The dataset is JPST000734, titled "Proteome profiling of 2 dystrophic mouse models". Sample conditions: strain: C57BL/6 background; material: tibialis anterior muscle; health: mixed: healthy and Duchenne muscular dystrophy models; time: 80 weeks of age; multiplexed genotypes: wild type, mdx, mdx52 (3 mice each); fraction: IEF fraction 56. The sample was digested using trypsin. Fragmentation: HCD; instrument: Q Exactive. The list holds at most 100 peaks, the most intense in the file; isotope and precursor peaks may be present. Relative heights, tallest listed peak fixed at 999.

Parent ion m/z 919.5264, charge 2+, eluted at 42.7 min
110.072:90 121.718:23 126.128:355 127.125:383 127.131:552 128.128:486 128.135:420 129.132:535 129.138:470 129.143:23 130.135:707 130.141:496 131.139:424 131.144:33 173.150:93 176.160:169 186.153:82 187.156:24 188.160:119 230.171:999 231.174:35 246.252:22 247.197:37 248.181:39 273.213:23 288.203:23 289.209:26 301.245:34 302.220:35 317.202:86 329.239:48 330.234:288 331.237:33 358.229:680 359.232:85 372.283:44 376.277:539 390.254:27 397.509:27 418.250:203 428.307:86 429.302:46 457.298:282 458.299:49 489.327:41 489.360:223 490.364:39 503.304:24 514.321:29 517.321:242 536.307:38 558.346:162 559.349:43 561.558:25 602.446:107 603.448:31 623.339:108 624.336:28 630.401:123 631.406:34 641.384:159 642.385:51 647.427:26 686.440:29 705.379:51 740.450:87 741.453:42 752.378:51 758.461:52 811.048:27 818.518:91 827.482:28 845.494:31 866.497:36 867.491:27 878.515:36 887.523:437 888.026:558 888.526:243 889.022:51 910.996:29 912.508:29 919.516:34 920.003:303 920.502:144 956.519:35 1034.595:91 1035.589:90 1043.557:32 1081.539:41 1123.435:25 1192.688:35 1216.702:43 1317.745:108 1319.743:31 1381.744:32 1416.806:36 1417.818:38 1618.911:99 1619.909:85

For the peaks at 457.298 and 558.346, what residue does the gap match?
Between the peaks lies a gap of 101.048, matching threonine (T), for which the residue mass is 101.048.

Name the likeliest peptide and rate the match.
[TMT6plex]-QVTM[Oxidation]VSESEILK[TMT6plex]
Probability correct: 99%

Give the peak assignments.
[(376.277, "y1"), (489.360, "y2"), (602.446, "y3"), (818.518, "y5"), (1034.595, "y7"), (1381.744, "y10"), (358.229, "b1"), (457.298, "b2"), (558.346, "b3"), (705.379, "b4"), (1216.702, "y9-CH4SO"), (1317.745, "y10-CH4SO"), (641.384, "b4-CH4SO"), (740.450, "b5-CH4SO"), (827.482, "b6-CH4SO"), (956.519, "b7-CH4SO"), (1043.557, "b8-CH4SO"), (330.234, "a1"), (429.302, "a2"), (887.523, "p-CH4SO^2"), (919.516, "p^2"), (230.171, "tag ion"), (126.128, "reporter ion"), (127.125, "reporter ion"), (127.131, "reporter ion"), (128.128, "reporter ion"), (128.135, "reporter ion"), (129.132, "reporter ion"), (129.138, "reporter ion"), (129.143, "reporter ion"), (130.135, "reporter ion"), (130.141, "reporter ion"), (131.139, "reporter ion"), (131.144, "reporter ion"), (231.174, "tag ion+i"), (331.237, "a1+i"), (359.232, "b1+i"), (458.299, "b2+i"), (490.364, "y2+i"), (559.349, "b3+i"), (603.448, "y3+i"), (642.385, "b4-CH4SO+i"), (741.453, "b5-CH4SO+i"), (888.026, "p-CH4SO^2+i"), (888.526, "p-CH4SO^2+2i"), (889.022, "p-CH4SO^2+3i"), (1035.589, "y7+i")]